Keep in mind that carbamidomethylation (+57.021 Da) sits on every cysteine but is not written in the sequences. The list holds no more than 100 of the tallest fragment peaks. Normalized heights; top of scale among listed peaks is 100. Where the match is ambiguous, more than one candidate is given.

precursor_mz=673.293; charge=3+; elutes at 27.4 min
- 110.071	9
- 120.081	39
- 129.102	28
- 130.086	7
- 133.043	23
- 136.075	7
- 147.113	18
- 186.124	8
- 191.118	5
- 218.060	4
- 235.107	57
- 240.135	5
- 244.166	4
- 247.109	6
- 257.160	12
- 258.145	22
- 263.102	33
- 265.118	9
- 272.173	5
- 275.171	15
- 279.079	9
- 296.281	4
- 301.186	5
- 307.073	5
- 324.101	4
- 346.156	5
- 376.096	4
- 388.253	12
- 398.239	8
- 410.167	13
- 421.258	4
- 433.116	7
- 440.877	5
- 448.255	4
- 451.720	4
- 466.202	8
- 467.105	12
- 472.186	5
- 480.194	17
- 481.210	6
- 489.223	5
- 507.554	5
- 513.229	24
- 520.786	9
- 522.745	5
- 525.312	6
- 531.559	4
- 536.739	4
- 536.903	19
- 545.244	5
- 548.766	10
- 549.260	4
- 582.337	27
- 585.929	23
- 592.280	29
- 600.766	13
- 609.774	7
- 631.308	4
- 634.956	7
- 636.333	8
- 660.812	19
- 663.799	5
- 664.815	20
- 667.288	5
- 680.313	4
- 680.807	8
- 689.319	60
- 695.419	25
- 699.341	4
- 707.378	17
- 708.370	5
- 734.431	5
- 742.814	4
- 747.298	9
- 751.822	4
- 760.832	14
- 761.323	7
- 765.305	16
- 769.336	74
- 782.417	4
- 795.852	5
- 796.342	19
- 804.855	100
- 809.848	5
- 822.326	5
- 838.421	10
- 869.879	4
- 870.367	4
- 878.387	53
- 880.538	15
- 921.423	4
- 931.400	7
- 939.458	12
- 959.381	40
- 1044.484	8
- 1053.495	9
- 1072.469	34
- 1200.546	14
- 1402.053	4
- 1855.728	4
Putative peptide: DFFACGHSGHWARGCPR (confidence 99%)
Modified residues: only the fixed ones
Elemental formula: C87H120N30O23S2
Bonds covered: 11 of 16
Precursor neutral mass: 2016.857 Da
Residues whose order the peaks leave open: G9-H10, W11-R13, G14-C15, P16-R17
Ions assigned: y14^2 804.855; y13^2 769.336; y12^2 689.319; a2 235.107; y15^2 878.387; immonium F 120.081; b2 263.102; y10^2 592.280; y15^3 585.929; immonium C(cam) 133.043; y14-17^2 796.342; y14^3 536.903; y11^2 660.812; y13-17^2 760.832; b3 410.167; y9^2 548.766; immonium H 110.071; y12-17^2 680.807; y16^3 634.956; b4 481.210; precursor-18^3 667.288; y2 272.173; y14-18^2 795.852; y4 489.223; y15-17^2 869.879; y7^2 451.720; y12-18^2 680.313; y6-17 699.341; internal CG 218.060

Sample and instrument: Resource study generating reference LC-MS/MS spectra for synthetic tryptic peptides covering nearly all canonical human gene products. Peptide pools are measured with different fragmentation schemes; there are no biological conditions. Recorded for this sample: run type: standard. MS2 fragmentation method: HCD. Source: synthetic peptides.